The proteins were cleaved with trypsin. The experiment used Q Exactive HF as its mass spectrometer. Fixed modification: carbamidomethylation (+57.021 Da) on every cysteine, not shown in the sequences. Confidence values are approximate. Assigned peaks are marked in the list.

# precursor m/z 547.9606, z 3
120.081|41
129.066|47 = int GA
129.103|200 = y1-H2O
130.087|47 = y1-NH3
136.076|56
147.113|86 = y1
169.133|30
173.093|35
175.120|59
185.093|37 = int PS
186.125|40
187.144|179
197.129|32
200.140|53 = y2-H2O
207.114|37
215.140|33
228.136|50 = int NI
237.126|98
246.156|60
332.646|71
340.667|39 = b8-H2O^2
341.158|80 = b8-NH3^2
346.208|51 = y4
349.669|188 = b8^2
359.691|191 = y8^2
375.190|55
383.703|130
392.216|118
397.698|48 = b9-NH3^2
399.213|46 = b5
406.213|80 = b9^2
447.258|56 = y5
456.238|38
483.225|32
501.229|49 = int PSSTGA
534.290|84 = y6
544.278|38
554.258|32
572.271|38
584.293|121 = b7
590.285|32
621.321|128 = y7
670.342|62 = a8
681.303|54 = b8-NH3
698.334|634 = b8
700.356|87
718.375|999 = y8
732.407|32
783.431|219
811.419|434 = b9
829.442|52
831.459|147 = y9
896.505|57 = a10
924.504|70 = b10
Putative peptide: GGRGAGQNIIPSSTGAAK
Conf.: confident, 99%
Elemental formula: C67H116N24O24 | Precursor error: +0.3 ppm | Observed mass: 1640.860 Da | Order taken from the database: G1-A5, G6-Q7, G15-A17